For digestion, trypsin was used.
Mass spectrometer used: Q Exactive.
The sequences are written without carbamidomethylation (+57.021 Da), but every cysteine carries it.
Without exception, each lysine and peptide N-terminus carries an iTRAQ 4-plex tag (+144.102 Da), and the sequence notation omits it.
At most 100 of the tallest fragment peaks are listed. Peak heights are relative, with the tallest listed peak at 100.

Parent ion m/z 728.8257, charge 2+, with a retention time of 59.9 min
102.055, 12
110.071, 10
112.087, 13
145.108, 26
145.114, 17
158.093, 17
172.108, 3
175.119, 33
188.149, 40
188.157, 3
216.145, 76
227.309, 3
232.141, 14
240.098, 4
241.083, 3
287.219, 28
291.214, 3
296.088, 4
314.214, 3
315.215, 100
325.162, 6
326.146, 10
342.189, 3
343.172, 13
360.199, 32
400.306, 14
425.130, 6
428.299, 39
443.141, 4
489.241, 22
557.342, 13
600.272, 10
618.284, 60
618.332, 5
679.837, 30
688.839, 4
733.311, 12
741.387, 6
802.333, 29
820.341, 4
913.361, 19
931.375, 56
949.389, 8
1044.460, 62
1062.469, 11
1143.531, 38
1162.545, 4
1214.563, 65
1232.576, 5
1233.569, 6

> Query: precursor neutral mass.
Subtract 1.00728 from the m/z and multiply the result by 2: 1455.637 Da.

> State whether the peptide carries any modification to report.
Yes. On the peptide: phosphorylation on S5.

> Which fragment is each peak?
ion	m/z
y1 +R	175.119
y2 +G	232.141
y3 +Q	360.199
y4 +E	489.241
y5 +E	618.284
y6 +D	733.311
b1 +A	216.145
b2 +V	315.215
b3 +I	428.299
b4 +E	557.342
y1-NH3	158.093
y3-H2O	342.189
y3-NH3	343.172
y5-H2O	600.272
y7-H3PO4	802.333
y8-H3PO4	931.375
y9-H3PO4	1044.460
y10-H3PO4	1143.531
b6-H3PO4	741.387
a1	188.149
a2	287.219
a3	400.306
prec-H3PO4(2+)	679.837
imm(E)	102.055
imm(R-NH3)	112.087
cleaved tag	145.108

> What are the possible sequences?
AVIES(+79.97)DEEQGR, probability 0.99

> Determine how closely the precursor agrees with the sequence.
Error +0.3 ppm vs. calculated m/z 728.8255.

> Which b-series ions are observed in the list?
b1, b2, b3 and b4.

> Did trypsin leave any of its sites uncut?
Count: 0.

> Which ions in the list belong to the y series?
y1, y2, y3, y4, y5 and y6.